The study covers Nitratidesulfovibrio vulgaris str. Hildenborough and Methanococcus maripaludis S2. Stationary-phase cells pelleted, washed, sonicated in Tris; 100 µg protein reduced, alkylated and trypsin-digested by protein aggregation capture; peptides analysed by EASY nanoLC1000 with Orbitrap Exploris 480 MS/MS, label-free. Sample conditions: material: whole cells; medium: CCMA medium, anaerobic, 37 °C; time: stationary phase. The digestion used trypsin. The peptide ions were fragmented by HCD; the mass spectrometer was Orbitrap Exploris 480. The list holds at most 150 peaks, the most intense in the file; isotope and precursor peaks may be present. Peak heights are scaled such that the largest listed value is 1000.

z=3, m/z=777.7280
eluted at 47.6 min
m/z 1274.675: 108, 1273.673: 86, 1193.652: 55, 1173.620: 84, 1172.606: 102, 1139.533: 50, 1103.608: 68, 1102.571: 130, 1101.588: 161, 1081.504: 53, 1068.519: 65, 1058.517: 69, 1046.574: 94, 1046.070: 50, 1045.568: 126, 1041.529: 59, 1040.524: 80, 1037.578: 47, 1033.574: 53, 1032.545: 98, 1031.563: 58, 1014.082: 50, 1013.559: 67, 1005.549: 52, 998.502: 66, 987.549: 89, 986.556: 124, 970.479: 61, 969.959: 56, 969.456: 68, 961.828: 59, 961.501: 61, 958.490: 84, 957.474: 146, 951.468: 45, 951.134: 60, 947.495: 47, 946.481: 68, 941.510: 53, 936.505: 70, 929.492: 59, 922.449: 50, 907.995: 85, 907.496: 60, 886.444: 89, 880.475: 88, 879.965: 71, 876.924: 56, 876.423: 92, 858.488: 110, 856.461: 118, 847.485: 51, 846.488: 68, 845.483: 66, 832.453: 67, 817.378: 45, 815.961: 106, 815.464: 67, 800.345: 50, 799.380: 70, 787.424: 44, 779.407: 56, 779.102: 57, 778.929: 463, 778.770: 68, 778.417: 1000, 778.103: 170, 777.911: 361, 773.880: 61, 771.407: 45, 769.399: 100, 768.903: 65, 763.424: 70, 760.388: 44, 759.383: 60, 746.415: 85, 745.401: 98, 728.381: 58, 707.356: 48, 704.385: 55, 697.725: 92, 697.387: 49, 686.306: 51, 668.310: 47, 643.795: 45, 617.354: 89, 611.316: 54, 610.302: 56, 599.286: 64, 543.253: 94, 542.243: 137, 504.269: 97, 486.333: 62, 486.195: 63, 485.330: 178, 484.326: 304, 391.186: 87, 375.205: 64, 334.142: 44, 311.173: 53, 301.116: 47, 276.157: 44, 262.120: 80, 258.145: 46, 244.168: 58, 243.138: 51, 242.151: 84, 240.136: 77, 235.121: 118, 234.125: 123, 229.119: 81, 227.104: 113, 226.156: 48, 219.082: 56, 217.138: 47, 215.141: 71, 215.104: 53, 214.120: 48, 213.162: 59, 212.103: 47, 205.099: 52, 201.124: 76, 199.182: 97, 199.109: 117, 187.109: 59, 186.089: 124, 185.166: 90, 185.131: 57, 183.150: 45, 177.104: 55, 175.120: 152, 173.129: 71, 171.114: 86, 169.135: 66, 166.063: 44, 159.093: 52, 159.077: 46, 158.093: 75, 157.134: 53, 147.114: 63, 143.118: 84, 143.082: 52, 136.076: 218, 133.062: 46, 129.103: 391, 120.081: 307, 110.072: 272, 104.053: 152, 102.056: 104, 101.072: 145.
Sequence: NANDAISMIQTADGALQIIDEK
ID confidence: confident
Cleavages seen: 14 of 21
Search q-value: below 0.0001
From protein: Flagellin (DVU_1441, Q72C43)
Location: 67-88
Protein's organism: Nitratidesulfovibrio vulgaris
Observed mass: 2330.162 Da
Annotation:
y1-H2O	129.10
y10	1101.59
immonium M	104.05
immonium Q	101.07
b2	186.09
y9	986.56
y7	858.49
y12+i	1274.68
immonium E	102.06
y11	1172.61
y4	504.27
y5	617.35
y3	391.19
y12	1273.67
a2	158.09
b6	599.29
y1	147.11
b5	486.20
y6-NH3	728.38
b7	686.31
b7-H2O	668.31
y2-H2O	258.15
y2	276.16
Another precursor seems to contribute: EGLRVTDDATMDVVEMVLVGKVNKEIVNQMNLAGAK (5+), giving y7 704.39, b7 771.41, y9 946.48, b9 957.47, b10 1058.52